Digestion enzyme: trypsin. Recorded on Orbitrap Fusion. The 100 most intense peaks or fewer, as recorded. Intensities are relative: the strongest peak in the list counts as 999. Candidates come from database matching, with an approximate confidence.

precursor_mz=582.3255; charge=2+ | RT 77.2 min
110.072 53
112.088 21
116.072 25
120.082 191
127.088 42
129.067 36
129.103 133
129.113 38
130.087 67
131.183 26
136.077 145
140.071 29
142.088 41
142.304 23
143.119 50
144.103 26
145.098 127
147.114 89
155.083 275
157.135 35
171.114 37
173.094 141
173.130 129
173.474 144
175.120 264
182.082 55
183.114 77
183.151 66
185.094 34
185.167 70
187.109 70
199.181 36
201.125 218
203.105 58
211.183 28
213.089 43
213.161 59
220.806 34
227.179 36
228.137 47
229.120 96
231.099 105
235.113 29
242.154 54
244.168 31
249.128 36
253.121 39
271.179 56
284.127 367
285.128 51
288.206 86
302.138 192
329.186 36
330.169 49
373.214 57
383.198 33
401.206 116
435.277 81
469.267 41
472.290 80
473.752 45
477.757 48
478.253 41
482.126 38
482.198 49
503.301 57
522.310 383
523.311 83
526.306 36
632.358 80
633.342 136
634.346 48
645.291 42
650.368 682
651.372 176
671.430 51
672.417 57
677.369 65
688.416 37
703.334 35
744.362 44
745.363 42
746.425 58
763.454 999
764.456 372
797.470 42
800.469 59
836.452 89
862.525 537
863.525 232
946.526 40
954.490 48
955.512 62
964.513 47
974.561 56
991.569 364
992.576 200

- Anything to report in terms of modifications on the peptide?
  No reportable modification.

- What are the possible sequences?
  ATEVLQSFLR
Match probability: 0.99

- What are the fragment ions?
  112.088 is imm(R-NH3); 120.082 is imm(F); 129.113 is imm(R); 145.098 is a2+; 155.083 is b2-H2O+; 173.094 is b2+; 175.120 is y1+; 185.167 is int. VL-CO; 201.125 is int. EV-CO; 203.105 is int. TE-CO; 213.089 is int. TE-H2O; 213.161 is int. VL; 229.120 is int. EV; 231.099 is int. TE; 242.154 is int. LQ; 271.179 is y2-NH3+; 284.127 is b3-H2O+; 285.128 is b3-H2O+ iso1; 288.206 is y2+; 302.138 is b3+; 329.186 is int. LQS; 330.169 is int. TEV; 373.214 is a4+; 383.198 is b4-H2O+; 401.206 is b4+; 435.277 is y3+; 522.310 is y4+; 523.311 is y4+ iso1; 632.358 is y5-H2O+; 633.342 is y5-NH3+; 634.346 is y5-NH3+ iso1; 650.368 is y5+; 651.372 is y5+ iso1; 746.425 is y6-NH3+; 763.454 is y6+; 764.456 is y6+ iso1; 862.525 is y7+; 863.525 is y7+ iso1; 991.569 is y8+; 992.576 is y8+ iso1

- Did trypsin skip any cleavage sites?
  Missed cleavages: none.